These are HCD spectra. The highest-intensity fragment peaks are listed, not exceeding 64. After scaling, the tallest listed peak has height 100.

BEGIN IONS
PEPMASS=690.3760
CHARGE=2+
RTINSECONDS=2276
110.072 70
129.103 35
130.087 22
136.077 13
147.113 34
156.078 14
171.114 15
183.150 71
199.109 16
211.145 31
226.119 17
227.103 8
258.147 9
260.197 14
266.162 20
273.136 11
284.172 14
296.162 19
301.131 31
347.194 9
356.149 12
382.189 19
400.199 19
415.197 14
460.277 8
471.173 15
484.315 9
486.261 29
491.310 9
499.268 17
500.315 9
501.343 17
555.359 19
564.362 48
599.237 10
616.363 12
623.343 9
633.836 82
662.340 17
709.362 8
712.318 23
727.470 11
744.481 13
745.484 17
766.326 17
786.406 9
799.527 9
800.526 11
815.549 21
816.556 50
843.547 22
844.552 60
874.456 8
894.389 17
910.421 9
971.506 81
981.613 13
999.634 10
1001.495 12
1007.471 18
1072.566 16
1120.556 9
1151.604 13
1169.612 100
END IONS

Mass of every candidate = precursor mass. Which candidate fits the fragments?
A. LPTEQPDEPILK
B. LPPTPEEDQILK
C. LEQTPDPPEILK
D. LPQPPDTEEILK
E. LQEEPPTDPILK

B - LPPTPEEDQILK.

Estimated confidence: 99%
Labelled peaks: 129.103 = y1-H2O | 130.087 = y1-NH3 | 147.113 = y1 | 183.150 = a2 | 211.145 = b2 | 260.197 = y2 | 296.162 = internal PPT | 356.149 = internal PEE | 471.173 = internal PEED | 484.315 = y4-NH3 | 486.261 = y8++ | 501.343 = y4 | 599.237 = internal PEEDQ | 616.363 = y5 | 633.836 = y11++ | 712.318 = internal PEEDQI | 874.456 = y7 | 971.506 = y8 | 1007.471 = b9 | 1072.566 = y9 | 1120.556 = b10 | 1151.604 = y10-H2O | 1169.612 = y10